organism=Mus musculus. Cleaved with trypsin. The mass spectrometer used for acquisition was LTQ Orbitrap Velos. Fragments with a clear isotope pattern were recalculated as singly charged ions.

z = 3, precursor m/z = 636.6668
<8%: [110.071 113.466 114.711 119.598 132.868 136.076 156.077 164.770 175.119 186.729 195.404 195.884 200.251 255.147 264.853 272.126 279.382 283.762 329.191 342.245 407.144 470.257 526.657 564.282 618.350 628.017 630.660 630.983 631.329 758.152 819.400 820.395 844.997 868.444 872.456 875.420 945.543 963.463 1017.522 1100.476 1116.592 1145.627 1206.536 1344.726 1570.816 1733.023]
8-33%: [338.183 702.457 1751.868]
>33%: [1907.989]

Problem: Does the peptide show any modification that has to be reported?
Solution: Yes; a TMT 6/10/11-plex tag on the N-terminus and a TMT 6/10/11-plex tag on K1.

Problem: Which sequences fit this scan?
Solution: (+229.16)-K(+229.16)DQDAEQAPEYR
Probability correct: 99%

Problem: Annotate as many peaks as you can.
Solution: 136.076 is immonium Y; 175.119 is y1; 338.183 is y2; 564.282 is y4; 630.660 is prec-H2O^3; 702.457 is b2; 945.543 is b4; 963.463 is y8; 1145.627 is b6; 1206.536 is y10; 1344.726 is b8; 1570.816 is b10; 1907.989 is prec